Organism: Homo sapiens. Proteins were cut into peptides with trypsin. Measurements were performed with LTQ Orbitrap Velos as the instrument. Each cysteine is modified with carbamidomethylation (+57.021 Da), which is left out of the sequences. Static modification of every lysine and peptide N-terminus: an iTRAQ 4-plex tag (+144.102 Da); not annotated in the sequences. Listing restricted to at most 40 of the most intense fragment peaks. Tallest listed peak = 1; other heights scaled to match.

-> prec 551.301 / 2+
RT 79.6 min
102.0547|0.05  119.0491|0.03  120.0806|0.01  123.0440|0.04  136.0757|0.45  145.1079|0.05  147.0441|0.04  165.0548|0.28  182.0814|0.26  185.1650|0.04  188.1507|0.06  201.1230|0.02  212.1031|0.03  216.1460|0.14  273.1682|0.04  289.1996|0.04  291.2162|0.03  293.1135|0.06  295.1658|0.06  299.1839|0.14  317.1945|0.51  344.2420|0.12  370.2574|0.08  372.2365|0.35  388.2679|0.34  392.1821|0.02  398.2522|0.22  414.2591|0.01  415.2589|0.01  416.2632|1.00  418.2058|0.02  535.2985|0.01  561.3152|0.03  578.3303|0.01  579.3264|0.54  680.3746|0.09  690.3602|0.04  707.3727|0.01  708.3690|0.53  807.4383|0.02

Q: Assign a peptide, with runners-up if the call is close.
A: ATVYEVIY
Estimated confidence: very strong, 99%

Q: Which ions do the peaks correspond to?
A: 416.26 b3, 579.33 b4, 708.37 b5, 317.19 b2, 136.08 imm(Y), 388.27 a3, 182.08 y1, 398.25 b3-18, 216.15 b1, 299.18 b2-18, 680.37 a5, 295.17 y2, 188.15 a1, 293.11 int(YE), 145.11 whole tag, 102.05 imm(E), 289.20 a2, 690.36 b5-18, 561.32 b4-18, 807.44 b6, 201.12 int(TV), 392.18 int(VYE)